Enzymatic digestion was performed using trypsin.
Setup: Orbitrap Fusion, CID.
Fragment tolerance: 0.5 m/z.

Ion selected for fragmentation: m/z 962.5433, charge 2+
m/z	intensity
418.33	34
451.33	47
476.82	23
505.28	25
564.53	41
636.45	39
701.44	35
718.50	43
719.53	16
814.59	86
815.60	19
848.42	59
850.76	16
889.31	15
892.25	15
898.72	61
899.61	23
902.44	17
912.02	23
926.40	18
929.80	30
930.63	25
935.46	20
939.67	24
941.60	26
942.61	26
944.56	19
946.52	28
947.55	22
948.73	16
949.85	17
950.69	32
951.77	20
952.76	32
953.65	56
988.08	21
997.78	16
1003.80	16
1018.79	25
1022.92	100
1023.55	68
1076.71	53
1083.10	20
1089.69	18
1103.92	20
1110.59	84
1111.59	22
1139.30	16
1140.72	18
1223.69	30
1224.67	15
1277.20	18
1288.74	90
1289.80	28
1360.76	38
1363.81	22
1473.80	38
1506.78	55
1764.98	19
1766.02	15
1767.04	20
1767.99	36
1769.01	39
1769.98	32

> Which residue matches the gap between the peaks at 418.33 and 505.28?
The residue mass of serine (S) is 87.03, which matches the gap of 86.95.

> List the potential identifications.
(tmtpro)-ISMPDFDLHLK(tmtpro), 99%

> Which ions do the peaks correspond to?
418.33 (b1), 451.33 (y1), 505.28 (b2), 564.53 (y2), 636.45 (b3), 701.44 (y3), 814.59 (y4), 815.60 (y4 isotope), 848.42 (b5), 929.80 (y5), 953.65 (precursor-H2O++), 1076.71 (y6), 1110.59 (b7), 1111.59 (b7 isotope), 1223.69 (b8), 1224.67 (b8 isotope), 1288.74 (y8), 1289.80 (y8 isotope), 1360.76 (b9), 1473.80 (b10), 1506.78 (y10)

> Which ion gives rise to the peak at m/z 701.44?
Peak m/z 701.44 -> y3: the last 3 residues (HLK), charge 1+.

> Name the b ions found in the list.
b1, b2, b3, b5, b7, b8, b9 and b10.